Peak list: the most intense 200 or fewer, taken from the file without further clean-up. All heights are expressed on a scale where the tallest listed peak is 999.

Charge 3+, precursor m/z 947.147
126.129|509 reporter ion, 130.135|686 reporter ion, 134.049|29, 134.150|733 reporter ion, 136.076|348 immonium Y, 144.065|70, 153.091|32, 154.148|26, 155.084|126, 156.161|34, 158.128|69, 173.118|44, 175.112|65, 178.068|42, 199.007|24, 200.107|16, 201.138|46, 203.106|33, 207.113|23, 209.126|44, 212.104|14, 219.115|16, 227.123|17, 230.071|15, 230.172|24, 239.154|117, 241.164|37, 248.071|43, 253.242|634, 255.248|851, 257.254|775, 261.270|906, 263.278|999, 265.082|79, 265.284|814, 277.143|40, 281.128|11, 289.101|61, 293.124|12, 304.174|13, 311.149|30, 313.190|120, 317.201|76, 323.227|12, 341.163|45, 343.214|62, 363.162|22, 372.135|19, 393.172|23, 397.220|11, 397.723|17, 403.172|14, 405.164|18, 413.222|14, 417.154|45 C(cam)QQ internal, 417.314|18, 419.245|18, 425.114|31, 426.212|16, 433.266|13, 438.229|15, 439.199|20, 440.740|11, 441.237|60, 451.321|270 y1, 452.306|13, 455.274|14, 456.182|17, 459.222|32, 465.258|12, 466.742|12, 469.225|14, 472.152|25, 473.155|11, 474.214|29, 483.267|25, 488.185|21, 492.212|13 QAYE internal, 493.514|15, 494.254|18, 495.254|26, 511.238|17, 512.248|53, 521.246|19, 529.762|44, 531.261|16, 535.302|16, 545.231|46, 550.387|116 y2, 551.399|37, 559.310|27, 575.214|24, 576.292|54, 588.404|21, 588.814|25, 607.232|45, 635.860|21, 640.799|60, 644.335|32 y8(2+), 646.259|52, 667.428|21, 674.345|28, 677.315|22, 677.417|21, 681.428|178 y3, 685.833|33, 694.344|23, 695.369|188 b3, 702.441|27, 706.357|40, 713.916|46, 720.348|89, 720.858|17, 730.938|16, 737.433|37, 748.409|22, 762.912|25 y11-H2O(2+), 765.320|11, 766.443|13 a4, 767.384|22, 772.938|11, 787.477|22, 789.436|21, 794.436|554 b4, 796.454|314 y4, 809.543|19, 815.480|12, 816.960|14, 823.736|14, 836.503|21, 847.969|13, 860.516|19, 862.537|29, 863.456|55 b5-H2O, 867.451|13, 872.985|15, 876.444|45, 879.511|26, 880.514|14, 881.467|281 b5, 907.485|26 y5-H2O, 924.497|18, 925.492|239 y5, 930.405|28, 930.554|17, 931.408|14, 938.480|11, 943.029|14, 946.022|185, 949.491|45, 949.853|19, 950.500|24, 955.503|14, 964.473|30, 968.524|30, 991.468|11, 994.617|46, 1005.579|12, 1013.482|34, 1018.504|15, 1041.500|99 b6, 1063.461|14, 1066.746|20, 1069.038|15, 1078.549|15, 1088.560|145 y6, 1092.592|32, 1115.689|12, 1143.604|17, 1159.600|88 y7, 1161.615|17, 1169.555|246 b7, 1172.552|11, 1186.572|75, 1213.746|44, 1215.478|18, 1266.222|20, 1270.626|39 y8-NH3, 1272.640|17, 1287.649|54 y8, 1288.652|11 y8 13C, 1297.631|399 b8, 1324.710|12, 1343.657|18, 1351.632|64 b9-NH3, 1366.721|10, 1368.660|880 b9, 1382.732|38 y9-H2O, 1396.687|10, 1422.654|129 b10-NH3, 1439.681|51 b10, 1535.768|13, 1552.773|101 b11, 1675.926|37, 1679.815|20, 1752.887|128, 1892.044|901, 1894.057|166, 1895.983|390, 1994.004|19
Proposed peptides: {"(tmtpro)-FNEVSC(cam)QQAAIQAYEDMVK(tmtpro)": "near certain, 99%"}
PTMs: a TMTpro tag on the N-terminus, carbamidomethylation on C6 and a TMTpro tag on K19
Formula: C111[13C]14H197N27[15N]4O39S2
Monoisotopic mass: 2838.4177 Da
Matched intensity: 38%
Bond coverage: 16 of 18
Measured neutral mass: 2838.419 Da
Order not shown by the fragments: F1-E3

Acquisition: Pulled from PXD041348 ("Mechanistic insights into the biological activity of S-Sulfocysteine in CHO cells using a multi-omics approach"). Taxonomy: Cricetulus griseus. Experimental condition: run type: fraction series; strain: CHO-K1 GS; material: cells; extract: tryptic peptides, high pH reversed-phase fraction; fraction: fraction 3. Protease for the digest: trypsin. Which instrument? timsTOF Pro.